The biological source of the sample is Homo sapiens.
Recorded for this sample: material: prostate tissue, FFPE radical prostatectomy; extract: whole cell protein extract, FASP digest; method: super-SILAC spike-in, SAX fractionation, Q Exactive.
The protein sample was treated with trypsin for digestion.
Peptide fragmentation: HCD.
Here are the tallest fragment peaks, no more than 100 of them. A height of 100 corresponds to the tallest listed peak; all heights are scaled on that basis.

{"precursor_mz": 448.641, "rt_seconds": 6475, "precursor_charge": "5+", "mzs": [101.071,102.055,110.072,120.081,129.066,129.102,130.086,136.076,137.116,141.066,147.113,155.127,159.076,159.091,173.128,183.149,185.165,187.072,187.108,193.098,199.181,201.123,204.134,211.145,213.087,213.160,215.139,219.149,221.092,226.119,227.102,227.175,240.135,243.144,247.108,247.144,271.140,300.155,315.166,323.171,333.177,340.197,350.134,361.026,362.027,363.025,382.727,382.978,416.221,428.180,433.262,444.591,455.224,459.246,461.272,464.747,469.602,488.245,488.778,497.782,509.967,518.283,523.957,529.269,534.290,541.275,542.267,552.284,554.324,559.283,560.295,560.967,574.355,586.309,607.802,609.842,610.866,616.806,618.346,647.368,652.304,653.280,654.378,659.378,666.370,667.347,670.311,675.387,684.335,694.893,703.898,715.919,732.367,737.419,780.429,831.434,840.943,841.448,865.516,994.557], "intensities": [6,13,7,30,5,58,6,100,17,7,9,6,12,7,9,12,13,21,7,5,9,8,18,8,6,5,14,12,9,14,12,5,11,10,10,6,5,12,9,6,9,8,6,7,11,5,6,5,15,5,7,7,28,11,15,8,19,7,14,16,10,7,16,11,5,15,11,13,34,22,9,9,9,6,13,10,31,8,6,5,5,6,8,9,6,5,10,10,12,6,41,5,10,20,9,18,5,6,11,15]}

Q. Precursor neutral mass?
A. Subtract 1.00728 from the m/z and multiply the result by 5: 2238.169 Da.

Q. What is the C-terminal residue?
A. Residue: lysine (K).

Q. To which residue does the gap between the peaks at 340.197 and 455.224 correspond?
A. The separation is 115.027, consistent with aspartate (D) at residue mass 115.027.

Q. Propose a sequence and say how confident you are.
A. KNPDSQYGELIEKYIKEGK
Probability correct: 99%

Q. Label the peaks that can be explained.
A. 101.071 is imm Q; 102.055 is imm E; 129.102 is y1-H2O; 130.086 is y1-NH3; 136.076 is imm Y; 147.113 is y1; 159.076 is internal GE-CO; 187.072 is internal GE; 187.108 is y2-NH3; 193.098 is internal YG-CO; 199.181 is internal LI-CO; 204.134 is y2; 213.087 is internal PD; 221.092 is internal YG; 226.119 is b2-NH3; 227.175 is internal LI; 243.144 is b2; 300.155 is internal GEL; 315.166 is y3-H2O; 323.171 is b3-NH3; 333.177 is y3; 340.197 is b3; 350.134 is internal YGE; 428.180 is internal PDSQ; 433.262 is y7++; 455.224 is b4; 461.272 is y4; 469.602 is y12+++; 488.778 is y8-H2O++; 497.782 is y8++; 523.957 is y13+++; 534.290 is internal IEKY; 554.324 is y9++; 574.355 is y5; 610.866 is y10++; 652.304 is b6-H2O; 670.311 is b6; 675.387 is y11++; 694.893 is y12-H2O++; 703.898 is y12++; 737.419 is y6; 840.943 is y14-NH3++; 841.448 is y14-NH3++ isotope; 865.516 is y7; 994.557 is y8

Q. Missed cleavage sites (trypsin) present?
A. Number missed: 3, directly after K1, K13 and K16.

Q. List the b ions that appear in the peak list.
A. b2, b3, b4 and b6.

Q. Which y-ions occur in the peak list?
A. y1, y2, y3, y4, y5, y6, y7, y8, y9, y10, y11, y12 and y13.